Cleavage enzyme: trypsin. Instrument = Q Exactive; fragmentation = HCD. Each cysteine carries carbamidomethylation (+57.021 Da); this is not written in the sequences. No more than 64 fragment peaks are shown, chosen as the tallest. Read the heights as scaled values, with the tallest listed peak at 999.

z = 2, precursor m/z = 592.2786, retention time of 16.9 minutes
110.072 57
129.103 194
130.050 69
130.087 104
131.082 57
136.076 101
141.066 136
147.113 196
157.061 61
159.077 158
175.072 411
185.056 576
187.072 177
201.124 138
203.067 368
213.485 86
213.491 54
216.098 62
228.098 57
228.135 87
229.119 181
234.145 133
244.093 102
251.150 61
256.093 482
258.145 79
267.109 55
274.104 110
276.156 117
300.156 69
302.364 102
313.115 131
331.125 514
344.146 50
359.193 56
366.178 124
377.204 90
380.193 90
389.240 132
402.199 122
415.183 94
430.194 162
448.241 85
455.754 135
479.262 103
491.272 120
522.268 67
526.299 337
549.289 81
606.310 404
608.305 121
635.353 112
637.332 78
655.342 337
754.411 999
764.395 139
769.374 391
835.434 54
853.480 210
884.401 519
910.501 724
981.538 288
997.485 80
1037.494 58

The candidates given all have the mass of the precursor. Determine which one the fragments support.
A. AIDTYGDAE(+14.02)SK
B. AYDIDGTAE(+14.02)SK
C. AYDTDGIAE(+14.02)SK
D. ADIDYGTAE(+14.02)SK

D, sequence ADIDYGTAE(+14.02)SK.

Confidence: 0.90
Peak annotations: 884.401 is y_8, 606.310 is y_6, 769.374 is y_7, 147.113 is y_1, 129.103 is y_1-H2O, 187.072 is b_2, 159.077 is a_2, 234.145 is y_2, 130.087 is y_1-NH3, 136.076 is immonium Y, 415.183 is b_4, 377.204 is y_3, 448.241 is y_4, 549.289 is y_5, 997.485 is y_9, 300.156 is b_3, 359.193 is y_3-H2O, 344.146 is internal DID